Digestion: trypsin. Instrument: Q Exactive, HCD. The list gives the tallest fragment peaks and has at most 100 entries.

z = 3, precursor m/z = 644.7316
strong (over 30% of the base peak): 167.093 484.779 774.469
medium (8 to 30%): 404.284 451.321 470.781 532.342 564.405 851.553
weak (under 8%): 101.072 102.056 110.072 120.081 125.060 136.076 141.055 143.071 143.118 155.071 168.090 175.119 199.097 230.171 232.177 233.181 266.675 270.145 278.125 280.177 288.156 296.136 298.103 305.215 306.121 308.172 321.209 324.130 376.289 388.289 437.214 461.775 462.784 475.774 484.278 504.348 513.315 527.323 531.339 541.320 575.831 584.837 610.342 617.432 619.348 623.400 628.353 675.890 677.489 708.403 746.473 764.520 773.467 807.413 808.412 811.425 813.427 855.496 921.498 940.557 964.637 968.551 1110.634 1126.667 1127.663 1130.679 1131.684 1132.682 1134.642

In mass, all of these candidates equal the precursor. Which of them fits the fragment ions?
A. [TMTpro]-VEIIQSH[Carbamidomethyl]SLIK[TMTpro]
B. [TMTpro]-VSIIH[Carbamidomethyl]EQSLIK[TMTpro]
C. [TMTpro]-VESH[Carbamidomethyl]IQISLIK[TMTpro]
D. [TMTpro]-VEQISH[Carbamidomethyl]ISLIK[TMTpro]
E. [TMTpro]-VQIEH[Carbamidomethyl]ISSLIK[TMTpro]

Candidate E. Matched ions (b and y): 7 for A, 7 for B, 7 for C, 8 for D and 14 for E.

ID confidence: high
Ion assignments: immonium Q (101.072), immonium E (102.056), immonium H (110.072), ISS-H2O internal (270.145), H[Carbamidomethyl]I-CO internal (280.177), ISS internal (288.156), EH[Carbamidomethyl]-CO internal (296.136), intact tag (305.215), EH[Carbamidomethyl]-H2O internal (306.121), H[Carbamidomethyl]I internal (308.172), EH[Carbamidomethyl] internal (324.130), a1 (376.289), b1 (404.284), IEH[Carbamidomethyl] internal (437.214), y1 (451.321), b5-H2O++ (475.774), b5++ (484.779), a2 (504.348), b2 (532.342), b6++ (541.320), y2 (564.405), b7-H2O++ (575.831), b7++ (584.837), a3 (617.432), b8-H2O++ (619.348), b8++ (628.353), b9-H2O++ (675.890), y3 (677.489), a4 (746.473), y4 (764.520), b4 (774.469), y5 (851.553), a5 (940.557), y6 (964.637), b5 (968.551)